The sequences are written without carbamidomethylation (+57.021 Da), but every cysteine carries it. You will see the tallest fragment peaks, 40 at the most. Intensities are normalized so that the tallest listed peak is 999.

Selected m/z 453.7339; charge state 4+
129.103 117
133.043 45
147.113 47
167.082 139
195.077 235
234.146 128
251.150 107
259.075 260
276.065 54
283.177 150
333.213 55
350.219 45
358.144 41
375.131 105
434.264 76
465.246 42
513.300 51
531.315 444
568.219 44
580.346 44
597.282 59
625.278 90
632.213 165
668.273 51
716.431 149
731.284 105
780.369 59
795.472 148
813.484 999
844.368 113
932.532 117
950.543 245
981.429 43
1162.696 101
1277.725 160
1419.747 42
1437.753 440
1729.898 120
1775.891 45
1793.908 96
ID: QM[Oxidation]VCDVLHPGKPTVSK - almost certain, 99%
Mods: oxidation on M2 | Formula: C77H130N22O24S2 | Mass error: -0.3 ppm | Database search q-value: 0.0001 | Neutral mass: 1810.906 Da
Marked peaks:
147.113 → y1
234.146 → y2
333.213 → y3
434.264 → y4
531.315 → y5
716.431 → y7
813.484 → y8
950.543 → y9
1162.696 → y11
1277.725 → y12
1437.753 → y13
129.103 → y1-H2O
513.300 → y5-H2O
795.472 → y8-H2O
932.532 → y9-H2O
1419.747 → y13-H2O
259.075 → b2-NH3
358.144 → b3-NH3
632.213 → b5-H2O
731.284 → b6-H2O
844.368 → b7-H2O
981.429 → b8-H2O
251.150 → internal LH
276.065 → internal CD
283.177 → internal PGK
350.219 → internal VLH
465.246 → internal DVLH
580.346 → internal PGKPTV
133.043 → immonium C(cam)

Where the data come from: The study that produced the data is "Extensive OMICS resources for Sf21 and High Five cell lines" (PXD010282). The study covers Spodoptera frugiperda and Trichoplusia ni. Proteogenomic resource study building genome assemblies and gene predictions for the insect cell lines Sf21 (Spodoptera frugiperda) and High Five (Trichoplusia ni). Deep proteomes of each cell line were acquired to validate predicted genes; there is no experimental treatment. Recorded for this sample: strain: High Five; material: cells; extract: tryptic peptides, high pH reversed-phase prefractionated; method: MaxQuant Andromeda peak list, HCD FTMS. Digest: trypsin. Peaks come from MaxQuant's processed lists, in which most multiply charged fragments are given as 1+.